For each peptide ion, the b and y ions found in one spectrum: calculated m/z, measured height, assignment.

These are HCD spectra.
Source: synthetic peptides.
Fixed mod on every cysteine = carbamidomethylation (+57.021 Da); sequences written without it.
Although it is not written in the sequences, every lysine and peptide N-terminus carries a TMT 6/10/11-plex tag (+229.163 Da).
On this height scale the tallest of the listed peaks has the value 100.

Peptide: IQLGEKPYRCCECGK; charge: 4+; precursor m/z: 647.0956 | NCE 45
297.168	4	y3^2
343.254	100	b1
376.276	79	y1
433.297	87	y2
471.313	97	b2
515.317	5	b9^3
564.363	56	b6^2
584.397	26	b3
593.328	80	y3
641.418	28	b4
694.421	7	b8^2
722.370	30	y4
729.828	19	y9^2
748.376	14	y14^3
770.461	40	b5
772.472	5	b9^2
882.401	19	y5
1042.432	16	y6

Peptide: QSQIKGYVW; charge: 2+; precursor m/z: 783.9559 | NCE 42
205.097	6	y1
304.166	3	y2
358.229	59	b1
445.261	40	b2
522.334	25	b5^2
550.845	38	b6^2
573.319	100	b3
632.377	30	b7^2
681.911	4	b8^2
686.403	46	b4
881.508	19	y5
994.592	6	y6
1043.661	1	b5
1100.683	3	b6
1122.651	2	y7
1209.683	6	y8
1263.746	1	b7

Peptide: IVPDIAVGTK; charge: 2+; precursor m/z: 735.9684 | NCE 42
343.254	100	b1
376.276	17	y1
442.323	48	b2
477.323	10	y2
534.345	37	y3
633.413	17	y4
654.402	23	b4
704.450	14	y5
767.486	5	b5
817.534	10	y6
838.524	6	b6
932.561	3	y7
937.592	2	b7
1029.614	20	y8
1128.683	4	y9

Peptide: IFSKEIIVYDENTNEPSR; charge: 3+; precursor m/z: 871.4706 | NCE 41
175.119	31	y1
343.254	42	b1
359.204	73	y3
467.810	18	b4^2
488.246	6	y4
490.323	19	b2
532.331	100	b5^2
577.355	8	b3
588.873	63	b6^2
602.289	6	y5
645.415	54	b7^2
694.950	23	b8^2
703.337	7	y6
817.380	17	y7
833.995	27	b10^2
898.516	5	b11^2
946.422	38	y8
1061.449	12	y9
1063.655	7	b5
1176.739	7	b6
1224.513	15	y10
1323.581	15	y11
1436.665	10	y12

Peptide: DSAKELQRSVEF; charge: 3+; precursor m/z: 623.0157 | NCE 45
166.086	34	y1
295.129	2	y2
345.197	64	b1
430.766	45	b4^2
432.229	27	b2
495.287	100	b5^2
503.266	23	b3
504.261	7	y8^2
551.829	37	b6^2
615.858	26	b7^2
637.330	6	y5
761.925	5	y11^2
765.389	4	y6
878.473	7	y7
1007.516	4	y8

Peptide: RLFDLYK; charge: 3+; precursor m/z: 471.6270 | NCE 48
193.639	41	b1^2
250.181	8	b2^2
323.716	9	b3^2
376.276	70	y1
381.229	100	b4^2
384.229	3	y4^2
386.271	15	b1
437.771	3	b5^2
499.355	3	b2
539.339	34	y2
646.424	8	b3
652.423	8	y3
761.451	24	b4
767.450	2	y4
874.535	1	b5

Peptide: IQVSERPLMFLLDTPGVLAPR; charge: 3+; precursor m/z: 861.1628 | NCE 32
471.782	20	b6^2
810.483	60	y8
886.503	100	b13^2
1120.117	40	y20^2